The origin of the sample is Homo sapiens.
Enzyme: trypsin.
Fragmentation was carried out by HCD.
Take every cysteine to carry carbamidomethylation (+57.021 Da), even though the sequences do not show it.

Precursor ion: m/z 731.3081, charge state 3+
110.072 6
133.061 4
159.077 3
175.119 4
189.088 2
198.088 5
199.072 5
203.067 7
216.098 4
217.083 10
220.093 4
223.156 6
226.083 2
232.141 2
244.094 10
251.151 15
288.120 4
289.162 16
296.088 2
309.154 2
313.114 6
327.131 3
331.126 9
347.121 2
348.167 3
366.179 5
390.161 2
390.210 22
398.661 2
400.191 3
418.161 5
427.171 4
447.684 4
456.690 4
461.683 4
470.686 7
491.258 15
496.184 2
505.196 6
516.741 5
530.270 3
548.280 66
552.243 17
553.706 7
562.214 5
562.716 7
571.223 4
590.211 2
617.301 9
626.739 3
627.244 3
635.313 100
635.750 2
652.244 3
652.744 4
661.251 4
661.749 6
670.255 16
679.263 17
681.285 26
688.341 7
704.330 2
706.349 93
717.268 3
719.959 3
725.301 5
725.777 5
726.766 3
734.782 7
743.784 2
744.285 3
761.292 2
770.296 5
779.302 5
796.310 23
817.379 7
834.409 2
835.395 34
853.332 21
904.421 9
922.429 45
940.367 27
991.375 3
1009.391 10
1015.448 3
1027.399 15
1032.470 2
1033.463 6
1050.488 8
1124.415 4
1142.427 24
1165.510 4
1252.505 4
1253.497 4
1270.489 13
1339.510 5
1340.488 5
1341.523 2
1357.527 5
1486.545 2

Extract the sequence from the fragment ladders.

The precursor ion (m/z 731.3081, charge 3+) has a neutral mass of 2190.902 Da.

Beginning at water plus a proton (19.018), read the y ions from the C-terminus:
y1 175.119: +156.101 = R
y2 232.141: +57.022 = G
y3 289.162: +57.021 = G
y4 390.210: +101.048 = T
y5 491.258: +101.048 = T
y6 548.280: +57.022 = G
y7 635.313: +87.033 = S
y8 706.349: +71.036 = A
y9 835.395: +129.046 = perhaps E
y10 922.429: +87.034 = S
y11 1050.488: +128.059 = Q
y12 1165.510: +115.022 = D
How far from the last y ion to MH+? 1026.40 = a stretch that the mass alone does not identify

Stepping through the b ions from the N-terminus, beginning from a proton (1.007):
b2 251.151: +250.144 = perhaps H + L/I (order unknown)
b3 366.179: +115.028 = D
b 552.243: +186.064 = perhaps W, or A + D, or E + G (order unknown)
b 681.285: +129.042 = E
b 796.310: +115.025 = D
b 853.332: +57.022 = G
b 940.367: +87.035 = S
b 1027.399: +87.032 = S
b 1142.427: +115.028 = D
b 1270.489: +128.062 = Q
b 1357.527: +87.038 = S

Reading, N- to C-terminus: (250.144 Da)D(186.064 Da)EDGSSDQS(129.046 Da)ASGTTGGR (unresolved stretches are given as masses).

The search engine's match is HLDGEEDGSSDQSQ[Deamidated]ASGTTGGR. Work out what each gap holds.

250.144 = HL (calculated 250.143)
186.064 = GE (calculated 186.064)
129.046 = Q[Deamidated] (calculated 129.043)
Calculated mass 2190.890 Da; observed 2190.902 Da.

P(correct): 99%
Labelled peaks: 110.072 (imm(H)), 159.077 (internal AS), 175.119 (y1), 189.088 (internal SQ[Deamidated]-28), 198.088 (internal QS-18), 199.072 (internal SQ[Deamidated]-18), 203.067 (internal SD), 216.098 (internal QS), 217.083 (internal SQ[Deamidated]), 223.156 (a2), 232.141 (y2), 244.094 (internal DQ), 251.151 (b2), 288.120 (internal SQ[Deamidated]A), 289.162 (y3), 309.154 (y7-18^2+), 313.114 (internal SDQ-18), 331.126 (internal SDQ), 347.121 (internal DGSS), 348.167 (b3-18), 366.179 (b3), 390.210 (y4), 398.661 (b7^2+), 418.161 (internal SSDQ), 427.171 (b8^2+), 461.683 (b9-18^2+), 470.686 (b9^2+), 491.258 (y5), 505.196 (b10-18^2+), 516.741 (y11-18^2+), 530.270 (y6-18), 548.280 (y6), 552.243 (b5), 562.716 (b11-18^2+), 617.301 (y7-18), 626.739 (b12-18^2+), 627.244 (b12-18^2+ isotope), 635.313 (y7), 635.750 (b12^2+), 670.255 (b13-18^2+), 679.263 (b13^2+), 681.285 (b6), 688.341 (y8-18), 706.349 (y8), 725.301 (p-18^3+), 734.782 (b14-18^2+), 743.784 (b14^2+), 770.296 (b15-18^2+), 779.302 (b15^2+), 796.310 (b7), 817.379 (y9-18), 835.395 (y9), 853.332 (b8), 904.421 (y10-18), 922.429 (y10), 940.367 (b9), 1009.391 (b21^2+), 1027.399 (b10), 1032.470 (y11-18), 1033.463 (y11-17), 1050.488 (y11), 1124.415 (b11-18), 1142.427 (b11), 1165.510 (y12), 1270.489 (b12), 1339.510 (b13-18), 1340.488 (b13-17), 1357.527 (b13)